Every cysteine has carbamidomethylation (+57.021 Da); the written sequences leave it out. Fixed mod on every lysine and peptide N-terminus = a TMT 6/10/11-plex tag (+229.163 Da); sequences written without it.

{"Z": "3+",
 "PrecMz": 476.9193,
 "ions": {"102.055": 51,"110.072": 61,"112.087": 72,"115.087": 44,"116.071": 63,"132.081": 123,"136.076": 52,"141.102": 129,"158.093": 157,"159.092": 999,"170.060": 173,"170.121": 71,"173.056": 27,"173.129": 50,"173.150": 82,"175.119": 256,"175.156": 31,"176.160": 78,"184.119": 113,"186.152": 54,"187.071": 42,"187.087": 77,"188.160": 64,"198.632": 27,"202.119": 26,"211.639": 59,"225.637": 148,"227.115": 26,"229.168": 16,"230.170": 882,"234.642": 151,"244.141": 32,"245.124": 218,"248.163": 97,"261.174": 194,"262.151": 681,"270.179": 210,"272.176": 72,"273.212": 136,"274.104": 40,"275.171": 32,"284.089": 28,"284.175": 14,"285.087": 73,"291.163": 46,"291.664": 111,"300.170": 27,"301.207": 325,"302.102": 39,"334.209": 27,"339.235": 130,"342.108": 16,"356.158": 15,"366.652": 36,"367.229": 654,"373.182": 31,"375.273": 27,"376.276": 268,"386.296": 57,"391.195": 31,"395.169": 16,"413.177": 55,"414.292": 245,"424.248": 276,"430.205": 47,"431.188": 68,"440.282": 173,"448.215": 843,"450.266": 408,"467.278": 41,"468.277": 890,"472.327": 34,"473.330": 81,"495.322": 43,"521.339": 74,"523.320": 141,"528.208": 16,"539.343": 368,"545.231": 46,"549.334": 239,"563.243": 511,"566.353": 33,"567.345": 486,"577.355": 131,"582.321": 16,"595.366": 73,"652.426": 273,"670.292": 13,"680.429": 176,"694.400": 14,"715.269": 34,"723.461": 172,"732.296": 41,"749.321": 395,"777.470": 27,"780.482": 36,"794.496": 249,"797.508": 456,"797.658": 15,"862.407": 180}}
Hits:
1) HTVLWDGESR, probability 99%
Mods: only the fixed ones | Chemical formula: C60[13C]4H98N17[15N]O19 | Explained intensity: 62% | Bonds covered: 9 of 9 | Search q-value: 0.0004 | Protein: Cyclin-G-associated kinase (GAK, O14976) | Protein positions: 1239-1248 | Observed mass: 1427.736 Da | Peptide ends: one end was not made by the enzyme | Order not shown by the fragments: none
Fragment assignments: 102.055 is imm(E) | 110.072 is imm(H) | 112.087 is imm(R-NH3) | 158.093 is y1-NH3 | 159.092 is imm(W) | 173.056 is DG internal | 175.119 is y1 | 184.119 is b1²⁺ | 187.071 is GE internal | 225.637 is b2-H2O²⁺ | 230.170 is intact tag | 234.642 is b2²⁺ | 244.141 is y2-H2O | 245.124 is y2-NH3 | 262.151 is y2 | 272.176 is LW-CO internal | 274.104 is GES internal | 275.171 is b3-H2O²⁺ | 284.175 is b3²⁺ | 300.170 is LW internal | 339.235 is a1 | 366.652 is y6-NH3²⁺ | 367.229 is b1 | 373.182 is y3-H2O | 391.195 is y3 | 430.205 is y4-H2O | 431.188 is y4-NH3 | 440.282 is a2 | 448.215 is y4 | 450.266 is b2-H2O | 468.277 is b2 | 545.231 is y5-H2O | 549.334 is b3-H2O | 563.243 is y5 | 567.345 is b3 | 680.429 is b4 | 732.296 is y6-NH3 | 749.321 is y6 | 862.407 is y7

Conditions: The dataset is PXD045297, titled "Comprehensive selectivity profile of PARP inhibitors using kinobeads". Sample: Homo sapiens. The sample: material: lysate mix of HEK293, K-562, HepG2 cells and placenta; method: kinobeads pull-down, TMT labelled. Protease: trypsin.